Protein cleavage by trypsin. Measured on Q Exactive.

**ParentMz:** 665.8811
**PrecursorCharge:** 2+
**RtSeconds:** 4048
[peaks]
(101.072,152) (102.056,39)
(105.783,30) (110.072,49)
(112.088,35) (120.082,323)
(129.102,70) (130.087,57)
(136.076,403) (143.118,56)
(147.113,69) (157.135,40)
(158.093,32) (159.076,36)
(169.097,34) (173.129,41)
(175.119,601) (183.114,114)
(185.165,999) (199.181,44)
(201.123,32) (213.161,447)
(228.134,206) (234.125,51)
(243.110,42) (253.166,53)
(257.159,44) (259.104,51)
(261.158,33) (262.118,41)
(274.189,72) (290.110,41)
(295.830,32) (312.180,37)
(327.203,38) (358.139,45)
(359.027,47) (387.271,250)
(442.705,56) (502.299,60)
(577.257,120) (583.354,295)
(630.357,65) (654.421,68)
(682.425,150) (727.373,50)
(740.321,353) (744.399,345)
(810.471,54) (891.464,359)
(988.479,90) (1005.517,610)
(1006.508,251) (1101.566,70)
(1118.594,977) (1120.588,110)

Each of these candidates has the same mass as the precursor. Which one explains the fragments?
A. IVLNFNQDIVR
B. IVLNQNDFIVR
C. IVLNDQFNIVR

Answer: A

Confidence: 99%
Matched peaks: 185.165 (a2); 1118.594 (y9); 1005.517 (y8); 175.119 (y1); 213.161 (b2); 891.464 (y7); 744.399 (y6); 120.082 (F immonium); 387.271 (y3); 228.134 (LN internal); 101.072 (Q immonium); 988.479 (y8-NH3); 274.189 (y2); 1101.566 (y9-NH3); 630.357 (y5); 502.299 (y4); 234.125 (NF-CO internal); 727.373 (y6-NH3); 358.139 (NQD internal); 257.159 (y2-NH3); 243.110 (NQ internal); 262.118 (NF internal); 327.203 (VLN internal); 112.088 (R-NH3 immonium); 158.093 (y1-NH3)
Probably mixed in: IRELAVQASNGIYSAEDR, 3+, precursor 664.68. Ions: 577.257 (y5); 583.354 (b5); 682.425 (b6); 740.321 (y6)